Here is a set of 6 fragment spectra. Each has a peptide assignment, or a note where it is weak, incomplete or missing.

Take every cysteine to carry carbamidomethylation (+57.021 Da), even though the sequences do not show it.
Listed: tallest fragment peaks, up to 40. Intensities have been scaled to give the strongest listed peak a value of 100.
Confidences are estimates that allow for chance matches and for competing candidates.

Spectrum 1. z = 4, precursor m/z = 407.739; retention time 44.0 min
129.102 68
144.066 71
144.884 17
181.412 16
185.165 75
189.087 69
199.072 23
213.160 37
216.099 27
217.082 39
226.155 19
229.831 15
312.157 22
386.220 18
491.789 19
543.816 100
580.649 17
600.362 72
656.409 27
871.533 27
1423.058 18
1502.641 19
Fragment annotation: 543.816 (y10++), 185.165 (internal-LV-CO), 600.362 (y11++), 189.087 (a2), 129.102 (y1-H2O), 217.082 (b2), 213.160 (internal-LV), 871.533 (y8), 216.099 (internal-SQ), 656.409 (y6), 199.072 (b2-H2O), 312.157 (b3-H2O), 226.155 (internal-PK), 491.789 (y9-NH3++)
Assignment: DTLVLSQSKGNPKLK
Confidence: good
Mods: none
Formula: C71H126N20O23
Species: Trichoplusia ni

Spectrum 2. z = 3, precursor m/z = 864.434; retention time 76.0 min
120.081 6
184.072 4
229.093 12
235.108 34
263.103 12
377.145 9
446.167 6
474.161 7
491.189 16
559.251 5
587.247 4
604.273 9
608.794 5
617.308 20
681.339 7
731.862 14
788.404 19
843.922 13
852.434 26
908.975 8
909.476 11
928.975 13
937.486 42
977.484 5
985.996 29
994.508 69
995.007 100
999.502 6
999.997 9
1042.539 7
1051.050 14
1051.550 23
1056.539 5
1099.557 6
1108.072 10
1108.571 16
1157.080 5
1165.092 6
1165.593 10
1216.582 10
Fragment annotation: 995.007 (y19++ isotope), 994.508 (y19++), 937.486 (y18++), 235.108 (a2), 985.996 (y19-NH3++), 852.434 (y16++), 1051.550 (y20++ isotope), 617.308 (y12++), 788.404 (y15++), 491.189 (b4), 1108.571 (y21++ isotope), 1051.050 (y20++), 731.862 (y14++), 928.975 (y18-NH3++), 843.922 (y16-NH3++), 229.093 (internal-NN), 263.103 (b2), 909.476 (y17++ isotope), 1216.582 (y12-NH3), 1108.072 (y21++), 1165.593 (y22++ isotope), 604.273 (b5), 377.145 (b3), 908.975 (y17++), 1042.539 (y20-NH3++), 474.161 (b4-NH3), 681.339 (y13++), 120.081 (imm. F), 1099.557 (y21-NH3++), 1165.092 (y22++), 608.794 (y12-NH3++), 587.247 (b5-NH3)
Assignment: DFNNINGLQLTQPATQGGYGGRRN
Confidence: good
Mods: none
Formula: C109H171N37O37
Species: Trichoplusia ni

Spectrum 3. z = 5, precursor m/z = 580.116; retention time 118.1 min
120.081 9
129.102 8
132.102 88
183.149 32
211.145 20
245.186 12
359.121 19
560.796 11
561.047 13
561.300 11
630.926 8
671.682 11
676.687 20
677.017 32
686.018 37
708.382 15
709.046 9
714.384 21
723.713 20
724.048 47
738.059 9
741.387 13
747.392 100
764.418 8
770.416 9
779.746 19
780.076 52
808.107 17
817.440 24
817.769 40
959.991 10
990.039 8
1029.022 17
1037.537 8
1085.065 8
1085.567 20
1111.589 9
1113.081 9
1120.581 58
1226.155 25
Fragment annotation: 747.392 (b19+++), 132.102 (y1), 1120.581 (b19++), 780.076 (b20+++ isotope), 724.048 (b18+++ isotope), 817.769 (b21+++ isotope), 686.018 (b17+++), 183.149 (internal-PL-CO), 817.440 (b21+++), 211.145 (internal-PL), 1085.567 (b18++ isotope), 723.713 (b18+++), 779.746 (b20+++), 359.121 (b3), 245.186 (y2), 959.991 (b16++), 120.081 (imm. F), 1111.589 (b19-H2O++), 1085.065 (b18++), 764.418 (b13++)
Assignment: DENIKTKNITEKIEFDHLAPLMALL
Confidence: good
Mods: none
Formula: C130H214N32O40S
Species: Trichoplusia ni

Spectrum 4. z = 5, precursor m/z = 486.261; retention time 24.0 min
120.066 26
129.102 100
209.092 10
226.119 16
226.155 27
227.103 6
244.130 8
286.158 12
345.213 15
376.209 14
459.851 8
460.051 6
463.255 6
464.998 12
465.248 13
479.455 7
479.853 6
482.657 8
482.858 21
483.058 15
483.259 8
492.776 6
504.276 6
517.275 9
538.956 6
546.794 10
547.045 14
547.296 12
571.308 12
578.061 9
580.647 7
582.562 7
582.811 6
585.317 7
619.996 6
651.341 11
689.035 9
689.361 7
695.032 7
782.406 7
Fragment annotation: 120.066 (y1), 482.858 (precursor-NH3^5), 226.119 (b2-H2O), 483.058 (precursor-NH3^5 isotope), 345.213 (y3), 376.209 (y10+++), 547.296 (y14+++), 286.158 (y5++), 571.308 (y5), 651.341 (b11++), 244.130 (b2), 483.259 (precursor-NH3^5 2nd isotope), 482.657 (precursor-H2O^5), 695.032 (b18+++), 463.255 (y20^5), 504.276 (y13+++), 227.103 (b2-NH3)
Assignment: DKSETKVERVEPKSDKPEPKT
Confidence: good
Mods: none
Formula: C103H175N29O38
Species: Trichoplusia ni

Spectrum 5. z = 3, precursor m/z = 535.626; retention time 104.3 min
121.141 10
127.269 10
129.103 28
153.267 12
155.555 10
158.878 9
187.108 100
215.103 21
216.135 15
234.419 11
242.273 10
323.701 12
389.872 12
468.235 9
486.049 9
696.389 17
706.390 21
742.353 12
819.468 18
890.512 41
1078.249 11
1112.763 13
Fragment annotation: 187.108 (a2), 890.512 (y8), 706.390 (y6), 215.103 (b2), 819.468 (y7), 216.135 (internal-SK)
Assignment: DVDAVSKAIEARLFA
Confidence: good
Mods: none
Formula: C71H117N19O23
Species: Trichoplusia ni

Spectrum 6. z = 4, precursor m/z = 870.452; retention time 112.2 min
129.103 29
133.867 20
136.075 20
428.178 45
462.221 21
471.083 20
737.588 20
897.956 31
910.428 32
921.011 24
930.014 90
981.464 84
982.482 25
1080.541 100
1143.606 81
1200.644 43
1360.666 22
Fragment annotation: 1080.541 (y9), 930.014 (b16++), 981.464 (y8), 1143.606 (b20++), 428.178 (internal-PTDN), 910.428 (y7), 129.103 (y1-H2O), 921.011 (b16-H2O++), 462.221 (y4), 136.075 (imm. Y)
Assignment: DKKSIKIPGIRDFSWSPTDNIVAYWVAEDK
Confidence: tentative

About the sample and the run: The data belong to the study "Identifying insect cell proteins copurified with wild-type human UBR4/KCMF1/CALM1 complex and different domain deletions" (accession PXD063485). Sample: Trichoplusia ni. Experimental condition: strain: High Five cells; material: purified recombinant human UBR4/KCMF1/CALM1 complex with copurified insect proteins; extract: HisTrap affinity and size-exclusion purification. The peptides result from digestion with Asp-N. The mass spectrometer used was Orbitrap Exploris 480, with HCD as the fragmentation method.